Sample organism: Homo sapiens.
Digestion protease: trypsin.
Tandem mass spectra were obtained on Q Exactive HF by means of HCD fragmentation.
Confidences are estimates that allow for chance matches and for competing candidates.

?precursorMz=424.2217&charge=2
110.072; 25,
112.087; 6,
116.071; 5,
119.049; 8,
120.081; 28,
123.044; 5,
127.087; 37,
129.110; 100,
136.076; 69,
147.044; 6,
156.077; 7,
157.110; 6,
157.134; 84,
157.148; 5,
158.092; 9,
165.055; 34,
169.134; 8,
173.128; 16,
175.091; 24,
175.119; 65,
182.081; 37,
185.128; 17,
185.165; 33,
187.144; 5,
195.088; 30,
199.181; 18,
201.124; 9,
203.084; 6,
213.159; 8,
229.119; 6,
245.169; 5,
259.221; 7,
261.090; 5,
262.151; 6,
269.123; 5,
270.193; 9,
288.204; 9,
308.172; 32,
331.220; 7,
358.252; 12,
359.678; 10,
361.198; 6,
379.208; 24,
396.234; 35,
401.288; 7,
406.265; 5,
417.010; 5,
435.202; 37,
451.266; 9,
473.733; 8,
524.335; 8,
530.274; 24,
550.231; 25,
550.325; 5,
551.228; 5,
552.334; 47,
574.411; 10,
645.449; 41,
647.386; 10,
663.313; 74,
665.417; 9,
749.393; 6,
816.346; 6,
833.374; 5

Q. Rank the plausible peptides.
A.
1) AILDMER (fairly high)

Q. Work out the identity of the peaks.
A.
112.087  immonium R-NH3
157.110  y1-H2O
157.134  a2
158.092  y1-NH3
175.119  y1
185.128  b2
435.202  y3
550.231  y4
663.313  y5